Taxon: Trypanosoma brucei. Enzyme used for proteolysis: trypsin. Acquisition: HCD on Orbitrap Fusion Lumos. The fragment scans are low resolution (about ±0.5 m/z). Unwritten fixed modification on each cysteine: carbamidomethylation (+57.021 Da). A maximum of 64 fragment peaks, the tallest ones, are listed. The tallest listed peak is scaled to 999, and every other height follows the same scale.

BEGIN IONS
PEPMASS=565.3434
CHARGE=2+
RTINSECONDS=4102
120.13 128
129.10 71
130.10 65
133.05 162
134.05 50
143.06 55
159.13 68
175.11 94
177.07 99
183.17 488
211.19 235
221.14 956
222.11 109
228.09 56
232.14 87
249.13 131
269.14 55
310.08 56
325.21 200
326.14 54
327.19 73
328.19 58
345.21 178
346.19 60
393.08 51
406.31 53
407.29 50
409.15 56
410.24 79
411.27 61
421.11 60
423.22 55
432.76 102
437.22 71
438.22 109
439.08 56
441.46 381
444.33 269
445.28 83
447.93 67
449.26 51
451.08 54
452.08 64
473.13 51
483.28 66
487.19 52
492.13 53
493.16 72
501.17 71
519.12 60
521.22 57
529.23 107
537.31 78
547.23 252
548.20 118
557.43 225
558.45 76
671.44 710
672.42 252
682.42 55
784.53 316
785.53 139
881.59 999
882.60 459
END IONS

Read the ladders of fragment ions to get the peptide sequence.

The precursor at m/z 565.3434, charge 2+, has a neutral mass of 1128.672 Da.

y ladder, read from the C-terminal end, beginning with water plus a proton (19.018):
y1 175.11: +156.09 = R
y2 232.14: +57.03 = G
y3 345.21: +113.07 = L/I
y4 444.33: +99.12 = V
y5 557.43: +113.10 = L/I
y6 671.44: +114.01 = N
y7 784.53: +113.09 = L/I
y8 881.59: +97.06 = P
Step from the last y ion to MH+: 248.09 = tentatively F + T, or M(+15.99) + T, order unknown

b series, read from the N-terminus, starting from a proton (1.007):
b2 249.13: +248.12 = tentatively F + T, or M(+15.99) + T, order unknown
b3 346.19: +97.06 = P
b ion 785.53: +439.34 = a gap (residues unknown)
(MH+ - H2O) less the final b ion: 326.14 = perhaps Y + Y

Reading, N- to C-terminus: [248.12]PLNLVLGR (unresolved stretches are given as masses). I and L are not distinguished.

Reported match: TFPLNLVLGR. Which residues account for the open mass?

248.12 Da is TF, whose residues add up to 248.116.
The whole peptide comes to 1128.666 Da, against 1128.672 measured.

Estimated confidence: high, 99%
Marked peaks:
  120.13 immonium F
  175.11 y(1)+
  221.14 a(2)+
  232.14 y(2)+
  249.13 b(2)+
  327.19 y(3)-H2O+
  345.21 y(3)+
  346.19 b(3)+
  441.46 y(8)++
  444.33 y(4)+
  445.28 y(4)+ isotope
  557.43 y(5)+
  558.45 y(5)+ isotope
  671.44 y(6)+
  672.42 y(6)+ isotope
  784.53 y(7)+
  785.53 b(7)+
  881.59 y(8)+
  882.60 y(8)+ isotope